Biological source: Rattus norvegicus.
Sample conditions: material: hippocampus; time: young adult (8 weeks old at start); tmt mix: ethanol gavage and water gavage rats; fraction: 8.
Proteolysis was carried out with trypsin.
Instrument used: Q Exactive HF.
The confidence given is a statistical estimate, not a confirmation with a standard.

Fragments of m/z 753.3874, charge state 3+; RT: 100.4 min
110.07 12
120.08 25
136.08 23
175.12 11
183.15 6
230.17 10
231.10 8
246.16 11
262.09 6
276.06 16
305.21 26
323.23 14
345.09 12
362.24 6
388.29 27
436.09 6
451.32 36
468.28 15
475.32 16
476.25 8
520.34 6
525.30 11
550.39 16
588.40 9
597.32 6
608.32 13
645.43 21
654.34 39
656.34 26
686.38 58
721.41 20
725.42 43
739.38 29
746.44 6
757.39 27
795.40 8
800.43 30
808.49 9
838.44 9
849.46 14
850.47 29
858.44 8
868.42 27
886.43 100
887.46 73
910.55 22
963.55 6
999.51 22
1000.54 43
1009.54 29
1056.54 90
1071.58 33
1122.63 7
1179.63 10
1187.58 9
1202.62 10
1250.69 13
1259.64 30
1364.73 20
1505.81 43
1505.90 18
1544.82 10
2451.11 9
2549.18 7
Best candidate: [+304.2071]-YGMTEIGMALSNPLTEAR
Confidence: 99%
Modified residues: a TMTpro tag on the N-terminus
Precursor error: -0.2 ppm
Explained intensity: 53%
Cleavages seen: 15 of 17
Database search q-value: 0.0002
Stretches of unproven order: P13-L14, T15-E16
Assignments: 136.08 = imm Y | 175.12 = y1 | 231.10 = int(TE) | 246.16 = y2 | 305.21 = whole tag | 468.28 = b1 | 476.25 = y4 | 525.30 = b2 | 656.34 = b3 | 686.38 = y6 | 739.38 = b4-H2O | 757.39 = b4 | 800.43 = y7 | 858.44 = a5 | 868.42 = b5-H2O | 886.43 = b5 | 887.46 = y8 | 999.51 = b6 | 1000.54 = y9 | 1056.54 = b7 | 1071.58 = y10 | 1187.58 = b8 | 1202.62 = y11 | 1259.64 = y12